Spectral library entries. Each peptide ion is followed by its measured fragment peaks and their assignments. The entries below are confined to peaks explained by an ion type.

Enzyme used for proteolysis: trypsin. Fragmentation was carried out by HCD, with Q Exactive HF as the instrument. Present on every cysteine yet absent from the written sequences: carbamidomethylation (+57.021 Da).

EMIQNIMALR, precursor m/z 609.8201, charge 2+
845.4649:1.00 [y7]
717.4077:0.99 [y6]
490.2790:0.83 [y4]
261.0904:0.68 [b2]
233.0954:0.67 [a2]
958.5522:0.46 [y8]
603.3603:0.45 [y5]
359.2398:0.40 [y3]
828.4420:0.25 [y7-NH3]
175.1191:0.25 [y1]
242.1496:0.23 [IQ internal]
288.2021:0.16 [y2]
356.1644:0.15 [b3-H2O]
711.3476:0.12 [b6-H2O]
243.0800:0.09 [b2-H2O]
243.1091:0.08 [QN internal]
373.1901:0.07 [MIQ internal]
700.3743:0.06 [y6-NH3]
101.0718:0.05 [Q immonium]
598.2661:0.04 [b5-H2O]
599.2473:0.04 [b5-NH3]
102.0556:0.04 [a1]
479.7738:0.03 [y8++]
414.7269:0.02 [y7-NH3++]
Assignment confidence: 0.99

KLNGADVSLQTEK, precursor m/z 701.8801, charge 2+
129.1024:1.00 [y1-H2O]
1161.5807:0.47 [y11]
377.2006:0.24 [y3]
693.3707:0.22 [prec-NH3++]
147.1128:0.22 [y1]
286.1391:0.19 [ADV internal]
705.3740:0.18 [y6]
919.4697:0.17 [y8]
692.8734:0.15 [prec-H2O++]
1274.6589:0.15 [y12]
276.1557:0.14 [y2]
1047.5337:0.14 [y10]
804.4440:0.13 [y7]
242.1868:0.12 [b2]
258.1444:0.08 [y2-H2O]
599.3157:0.06 [b6]
130.0859:0.06 [y1-NH3]
484.2825:0.06 [b5]
1026.5624:0.06 [b10]
101.1081:0.06 [a1]
200.1391:0.06 [LN-CO internal]
228.1355:0.05 [LN internal]
339.2030:0.05 [b3-NH3]
505.2584:0.05 [y4]
224.1757:0.04 [b2-H2O]
898.4884:0.04 [b9]
1256.6412:0.04 [b12]
356.2284:0.04 [b3]
698.3891:0.04 [b7]
Assignment confidence: 0.99